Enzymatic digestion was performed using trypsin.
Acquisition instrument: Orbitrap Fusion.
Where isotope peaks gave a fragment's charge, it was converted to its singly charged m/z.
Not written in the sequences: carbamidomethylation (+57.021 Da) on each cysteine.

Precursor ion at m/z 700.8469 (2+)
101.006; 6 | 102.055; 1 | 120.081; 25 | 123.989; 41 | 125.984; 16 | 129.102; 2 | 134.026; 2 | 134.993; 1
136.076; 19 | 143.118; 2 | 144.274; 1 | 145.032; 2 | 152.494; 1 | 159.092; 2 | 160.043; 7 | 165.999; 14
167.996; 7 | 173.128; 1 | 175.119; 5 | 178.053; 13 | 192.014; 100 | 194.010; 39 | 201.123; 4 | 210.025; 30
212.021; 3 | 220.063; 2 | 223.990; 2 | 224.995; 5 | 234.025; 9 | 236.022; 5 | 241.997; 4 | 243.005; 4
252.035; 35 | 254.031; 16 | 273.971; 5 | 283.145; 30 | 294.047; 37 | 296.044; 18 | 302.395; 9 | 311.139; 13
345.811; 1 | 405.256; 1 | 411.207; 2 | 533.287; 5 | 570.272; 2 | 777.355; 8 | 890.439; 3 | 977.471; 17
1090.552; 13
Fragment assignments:
175.12: y1
533.29: y4
777.36: y6
890.44: y7
977.47: y8
1090.55: y9
311.14: b2
283.15: a2
102.06: imm(E)
120.08: imm(F)
136.08: imm(Y)
Rank 1: FYLSLEDNLMR (99%)
Mods: none
Calculated mass: 1399.6806 Da
Share of listed intensity explained: 24%
Cleavages seen: 6 of 10
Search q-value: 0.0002
Order not fixed by the main ion series: F1-Y2, E6-D7, N8-M10